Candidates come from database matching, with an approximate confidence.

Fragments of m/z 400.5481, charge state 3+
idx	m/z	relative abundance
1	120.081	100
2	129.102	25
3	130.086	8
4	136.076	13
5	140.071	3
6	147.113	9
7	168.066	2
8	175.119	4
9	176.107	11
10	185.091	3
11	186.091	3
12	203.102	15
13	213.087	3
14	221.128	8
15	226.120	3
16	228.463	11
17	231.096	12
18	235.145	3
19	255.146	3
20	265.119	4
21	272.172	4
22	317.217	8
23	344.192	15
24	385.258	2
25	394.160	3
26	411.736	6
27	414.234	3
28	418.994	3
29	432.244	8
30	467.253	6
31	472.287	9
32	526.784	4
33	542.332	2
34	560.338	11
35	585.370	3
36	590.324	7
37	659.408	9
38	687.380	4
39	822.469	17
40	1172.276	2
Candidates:
- FTEYVKDGLK (confidence 99%)
PTMs: none | Molecular formula: C56H86N12O17 | Precursor error: -0.8 ppm | Share of listed intensity explained: 73% | From protein: Mitochondrial import inner membrane translocase subunit Tim21 (TIMM21, Q9BVV7) | Residues whose order the peaks leave open: T2-E3, G8-L9
Assignments: 120.081 imm F; 129.102 y1-H2O; 130.086 y1-NH3; 136.076 imm Y; 147.113 y1; 203.102 int. TE-CO; 213.087 int. TE-H2O; 221.128 a2; 231.096 int. TE; 317.217 y3; 394.160 int. TEY; 411.736 y7++; 414.234 y4-H2O; 432.244 y4; 467.253 y8-H2O++; 526.784 y9++; 542.332 y5-H2O; 560.338 y5; 659.408 y6; 822.469 y7

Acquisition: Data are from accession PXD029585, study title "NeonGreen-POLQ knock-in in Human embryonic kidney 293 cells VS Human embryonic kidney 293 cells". Species of origin: Homo sapiens. Experimental condition: strain: HEK-293T; material: nuclear extract; extract: mNeonGreen-Trap immunoprecipitation. The enzyme used for digestion was trypsin. For these measurements the instrument was Orbitrap Exploris 480 and fragmentation was done by HCD.